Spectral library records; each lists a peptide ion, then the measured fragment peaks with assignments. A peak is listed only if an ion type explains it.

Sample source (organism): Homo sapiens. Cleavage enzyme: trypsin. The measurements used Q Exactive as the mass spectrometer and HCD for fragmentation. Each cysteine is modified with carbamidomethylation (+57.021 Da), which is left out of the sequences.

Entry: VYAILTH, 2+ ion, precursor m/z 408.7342
156.077|100 "y1"
157.133|17 "int AI-CO"
185.128|20 "int AI"
207.111|3 "int YA-CO"
215.138|8 "int LT"
235.108|8 "int YA"
235.144|68 "a2"
239.113|26 "y2-H2O"
257.124|76 "y2"
263.138|17 "b2"
298.213|4 "int AIL"
334.177|4 "b3"
348.191|4 "int YAI"
352.199|6 "y3-H2O"
370.208|19 "y3"
483.291|4 "y4"
554.332|8 "y5"
Probability correct: 98%

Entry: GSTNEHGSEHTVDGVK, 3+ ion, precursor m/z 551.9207
145.061|24 "b2"
147.113|100 "y1"
195.087|12 "int HG"
198.087|6 "int TN-H2O"
216.098|7 "int TN"
228.098|21 "b3-H2O"
246.182|6 "y2"
249.099|12 "int EH-H2O"
267.109|12 "int EH"
303.203|85 "y3"
345.139|4 "int TNE"
378.205|5 "y7++"
411.164|9 "int EHGS"
418.228|34 "y4"
517.299|17 "y5"
569.232|9 "b11++"
583.283|26 "y11++"
618.349|44 "y6"
626.250|8 "b6"
1028.502|20 "y10"
Probability correct: 99%

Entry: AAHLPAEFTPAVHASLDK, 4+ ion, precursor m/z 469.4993
147.113|33 "y1"
244.131|9 "y2-H2O"
262.136|22 "y2"
268.165|9 "int PAV"
280.140|100 "b3"
298.139|8 "int PAE"
308.171|12 "int AVH"
335.679|13 "y6++"
365.229|16 "a4"
393.224|59 "b4"
405.223|11 "int PAVH"
420.730|10 "y8++"
448.230|9 "b13+++"
462.252|18 "y4"
490.280|14 "b5"
533.292|24 "y5"
561.310|36 "b6"
662.364|13 "a7"
670.352|41 "y6"
690.357|17 "b7"
769.419|14 "y7"
840.458|17 "y8"
937.508|17 "y9"
Probability correct: 99%